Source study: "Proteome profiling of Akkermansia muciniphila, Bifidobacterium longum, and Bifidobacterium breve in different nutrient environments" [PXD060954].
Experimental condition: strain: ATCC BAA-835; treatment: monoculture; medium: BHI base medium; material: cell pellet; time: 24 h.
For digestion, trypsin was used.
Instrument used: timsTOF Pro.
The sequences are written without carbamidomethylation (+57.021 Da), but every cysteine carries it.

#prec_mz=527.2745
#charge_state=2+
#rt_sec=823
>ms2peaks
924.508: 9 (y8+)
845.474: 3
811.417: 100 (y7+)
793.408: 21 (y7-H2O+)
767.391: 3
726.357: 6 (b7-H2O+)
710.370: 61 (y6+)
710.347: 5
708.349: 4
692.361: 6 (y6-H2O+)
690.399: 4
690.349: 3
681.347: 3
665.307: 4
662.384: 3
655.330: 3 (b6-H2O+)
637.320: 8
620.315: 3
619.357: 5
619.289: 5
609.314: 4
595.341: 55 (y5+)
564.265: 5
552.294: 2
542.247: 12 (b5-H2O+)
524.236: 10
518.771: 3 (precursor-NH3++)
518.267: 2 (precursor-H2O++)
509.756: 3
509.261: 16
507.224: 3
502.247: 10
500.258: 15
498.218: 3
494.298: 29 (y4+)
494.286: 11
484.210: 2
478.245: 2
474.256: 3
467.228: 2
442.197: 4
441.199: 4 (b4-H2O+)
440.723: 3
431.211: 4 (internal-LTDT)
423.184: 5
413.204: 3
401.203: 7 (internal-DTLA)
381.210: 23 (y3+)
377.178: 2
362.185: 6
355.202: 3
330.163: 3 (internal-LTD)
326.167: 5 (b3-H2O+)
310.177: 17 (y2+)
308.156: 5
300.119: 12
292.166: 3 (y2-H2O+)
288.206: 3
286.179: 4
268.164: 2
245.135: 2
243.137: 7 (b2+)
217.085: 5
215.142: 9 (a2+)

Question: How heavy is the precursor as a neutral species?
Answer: 1052.534 Da, obtained as 2 × (m/z − 1.00728).

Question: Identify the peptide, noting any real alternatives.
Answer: ELTDTLAYK
Probability: 0.99

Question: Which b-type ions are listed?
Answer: b2.

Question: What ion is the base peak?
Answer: m/z 811.417 is identified as y7+, representing the last 7 residues (TDTLAYK), charge 1+.

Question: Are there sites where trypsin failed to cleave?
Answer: No.

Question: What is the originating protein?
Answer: Fucosyltransferase C-terminal domain-containing protein (Amuc_0762, B2UQ63), residues 322 to 330.